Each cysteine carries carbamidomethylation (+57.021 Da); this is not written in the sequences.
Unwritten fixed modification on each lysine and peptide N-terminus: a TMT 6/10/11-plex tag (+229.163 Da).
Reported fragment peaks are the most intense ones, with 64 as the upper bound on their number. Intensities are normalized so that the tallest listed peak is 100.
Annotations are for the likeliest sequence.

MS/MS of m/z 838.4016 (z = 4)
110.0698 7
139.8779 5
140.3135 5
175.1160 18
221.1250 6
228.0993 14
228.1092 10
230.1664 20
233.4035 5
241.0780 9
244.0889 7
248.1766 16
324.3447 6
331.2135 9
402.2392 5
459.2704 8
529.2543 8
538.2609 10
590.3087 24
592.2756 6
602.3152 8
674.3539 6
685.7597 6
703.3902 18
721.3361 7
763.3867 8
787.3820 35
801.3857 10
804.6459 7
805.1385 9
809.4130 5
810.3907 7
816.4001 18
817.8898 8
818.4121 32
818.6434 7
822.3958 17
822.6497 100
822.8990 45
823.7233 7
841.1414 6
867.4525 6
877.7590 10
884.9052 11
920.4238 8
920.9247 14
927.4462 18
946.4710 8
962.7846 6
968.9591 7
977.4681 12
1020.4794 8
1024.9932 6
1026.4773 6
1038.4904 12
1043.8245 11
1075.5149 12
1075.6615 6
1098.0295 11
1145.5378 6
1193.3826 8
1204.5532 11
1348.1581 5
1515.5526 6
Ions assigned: [(175.1160, "y1"), (230.1664, "tag ion"), (331.2135, "b1"), (402.2392, "y3"), (459.2704, "b2"), (590.3087, "b3"), (602.3152, "y5"), (703.3902, "b4"), (787.3820, "b18^3"), (801.3857, "b5-NH3"), (818.4121, "b5"), (822.3958, "p-CH4SO^4"), (927.4462, "y8-CH4SO"), (946.4710, "b6"), (1075.5149, "b7"), (1204.5532, "b8")]
Leading candidate: TQMLDQEELLASTRRDQDNM[Oxidation]QAELNR - 0.90
Molecular formula: C132[13C]4H229N42[15N]O51S2
Mass error: -12.5 ppm
Share of listed intensity explained: 33%
Protein's organism: Mus musculus

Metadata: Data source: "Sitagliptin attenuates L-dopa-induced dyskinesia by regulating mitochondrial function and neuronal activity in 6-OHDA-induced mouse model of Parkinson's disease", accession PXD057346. Sample source (organism): Mus musculus. Sample conditions: run type: fraction series; material: striatum; mixed conditions: vehicle + L-dopa and sitagliptin + L-dopa; fraction: fraction 11. The sample was digested using trypsin. The fragmentation method was HCD, and the measurements were made on Orbitrap Exploris 240.